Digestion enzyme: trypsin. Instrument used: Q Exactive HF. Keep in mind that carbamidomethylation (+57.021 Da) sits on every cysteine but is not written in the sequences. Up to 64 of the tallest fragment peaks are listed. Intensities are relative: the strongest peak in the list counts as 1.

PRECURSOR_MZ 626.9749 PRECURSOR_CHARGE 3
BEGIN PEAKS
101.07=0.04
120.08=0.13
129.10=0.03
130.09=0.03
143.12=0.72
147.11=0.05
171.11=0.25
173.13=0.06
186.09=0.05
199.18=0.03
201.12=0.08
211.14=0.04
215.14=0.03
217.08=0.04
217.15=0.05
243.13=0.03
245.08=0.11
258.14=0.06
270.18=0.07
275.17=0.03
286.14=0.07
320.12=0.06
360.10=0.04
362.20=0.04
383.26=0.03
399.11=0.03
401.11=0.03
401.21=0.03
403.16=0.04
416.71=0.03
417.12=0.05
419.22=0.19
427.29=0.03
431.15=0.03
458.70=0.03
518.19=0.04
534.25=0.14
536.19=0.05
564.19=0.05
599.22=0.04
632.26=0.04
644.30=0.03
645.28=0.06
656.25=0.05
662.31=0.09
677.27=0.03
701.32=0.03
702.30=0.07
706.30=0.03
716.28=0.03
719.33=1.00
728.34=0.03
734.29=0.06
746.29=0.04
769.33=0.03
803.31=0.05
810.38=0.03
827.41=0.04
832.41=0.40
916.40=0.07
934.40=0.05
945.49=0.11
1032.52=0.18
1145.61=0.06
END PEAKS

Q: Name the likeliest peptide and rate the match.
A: GIDEDGFLSLLGQDGSQK
Match probability: 0.99

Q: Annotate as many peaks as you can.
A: 719.33 = y(7), 143.12 = a(2), 832.41 = y(8), 171.11 = b(2), 419.22 = y(4), 1032.52 = y(10), 534.25 = y(5), 120.08 = immonium F, 245.08 = int DE, 945.49 = y(9), 662.31 = y(6), 201.12 = int LS, 916.40 = b(9)-H2O, 286.14 = b(3), 702.30 = y(7)-NH3, 258.14 = a(3), 1145.61 = y(11), 645.28 = y(6)-NH3, 734.29 = b(7), 320.12 = int DGF, 173.13 = int LS-CO, 417.12 = int DEDG, 147.11 = y(1), 186.09 = int GQ, 934.40 = b(9), 217.08 = int DE-CO, 101.07 = immonium Q, 362.20 = y(3), 360.10 = int DED, 716.28 = b(7)-H2O, 129.10 = y(1)-H2O, 275.17 = y(2), 416.71 = y(8)^2, 130.09 = y(1)-NH3, 401.21 = y(4)-H2O, 644.30 = y(6)-H2O, 706.30 = a(7), 701.32 = y(7)-H2O, 427.29 = int LSLL

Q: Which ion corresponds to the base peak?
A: m/z: 719.33 | Ion: y(7) | Description: the last 7 residues (GQDGSQK), charge 1+

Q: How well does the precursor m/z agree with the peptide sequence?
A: theoretical_mz=626.9742; error=+1.2 ppm.

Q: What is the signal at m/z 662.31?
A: At m/z 662.31 the ion is y(6), which denotes the last 6 residues (QDGSQK), charge 1+.